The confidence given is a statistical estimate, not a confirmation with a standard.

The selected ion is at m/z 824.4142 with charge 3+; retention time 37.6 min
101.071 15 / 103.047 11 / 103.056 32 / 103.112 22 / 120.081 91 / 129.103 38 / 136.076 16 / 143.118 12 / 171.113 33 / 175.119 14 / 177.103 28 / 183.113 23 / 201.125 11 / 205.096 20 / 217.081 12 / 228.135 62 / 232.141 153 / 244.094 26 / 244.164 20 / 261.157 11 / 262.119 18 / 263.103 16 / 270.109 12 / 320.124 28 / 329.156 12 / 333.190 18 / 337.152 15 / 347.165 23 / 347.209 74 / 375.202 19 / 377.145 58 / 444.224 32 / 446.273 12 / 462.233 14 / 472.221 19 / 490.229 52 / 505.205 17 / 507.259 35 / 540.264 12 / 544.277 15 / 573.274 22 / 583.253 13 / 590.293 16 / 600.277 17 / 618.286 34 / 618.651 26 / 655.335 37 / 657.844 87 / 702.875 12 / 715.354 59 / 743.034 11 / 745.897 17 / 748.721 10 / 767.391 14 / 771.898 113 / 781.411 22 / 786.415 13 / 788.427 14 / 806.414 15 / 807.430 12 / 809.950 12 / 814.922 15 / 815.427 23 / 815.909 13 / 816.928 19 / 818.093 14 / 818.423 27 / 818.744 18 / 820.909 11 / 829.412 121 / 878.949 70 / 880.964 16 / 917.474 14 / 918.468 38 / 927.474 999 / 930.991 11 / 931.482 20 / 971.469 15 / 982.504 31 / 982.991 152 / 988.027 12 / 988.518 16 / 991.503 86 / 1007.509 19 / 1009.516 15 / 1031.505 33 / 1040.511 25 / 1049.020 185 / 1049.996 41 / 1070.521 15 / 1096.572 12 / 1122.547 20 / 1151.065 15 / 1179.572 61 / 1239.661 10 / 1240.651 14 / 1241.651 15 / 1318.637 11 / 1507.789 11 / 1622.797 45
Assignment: LGGFDQPVDLDNIVEINREN[Deamidated]GR 95%
Formula: C105H167N31O38 | Error: +4.8 ppm | Intensity explained: 73% | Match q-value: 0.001 | Source protein: TonB-dependent receptor plug (Celly_1082, F0REV6) | Organism: Cellulophaga lytica | Precursor neutral mass: 2470.221 Da | Stretches of unproven order: L10-D11, N12-I13, V14-E19
Peak annotations: 927.474 y16++, 1049.020 y18++, 232.141 y2+, 982.991 y17-NH3++, 829.412 y14++, 771.898 y13++, 120.081 imm(F), 657.844 y11++, 991.503 y17++, 347.209 a4+, 878.949 y15++, 228.135 b3+, 1179.572 y21++, 377.145 internal-GGFD, 490.229 b5+, 918.468 y16-H2O++, 618.286 b6+, 171.113 b2+, 982.504 y17-H2O++, 320.124 internal-GFD, 177.103 internal-GF-CO, 244.094 internal-DQ, 1040.511 y18-NH3++, 347.165 y3+, 1122.547 y19++, 205.096 internal-GF, 375.202 b4+, 472.221 b5-H2O+, 262.119 internal-GGF, 818.744 precursor-NH3+++, 600.277 b6-H2O+, 590.293 a6+, 263.103 internal-FD, 1151.065 y20++, 1070.521 y9-NH3+, 544.277 y9++, 101.071 imm(Q), 971.469 y8-NH3+, 175.119 y1+, 462.233 a5+, 329.156 y3-H2O+, 540.264 internal-PVDLD, 143.118 a2+, 820.909 y14-NH3++

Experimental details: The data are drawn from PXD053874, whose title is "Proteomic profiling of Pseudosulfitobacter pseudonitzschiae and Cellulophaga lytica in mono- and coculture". Species listed for the study: Cellulophaga lytica and Pseudosulfitobacter pseudonitzschiae. Conditions of this sample: material: cells from agar colonies; medium: RMAR agar (1.2% agar). Protein cleavage by trypsin. The peptide ions were fragmented by HCD; the mass spectrometer was Orbitrap Exploris 480.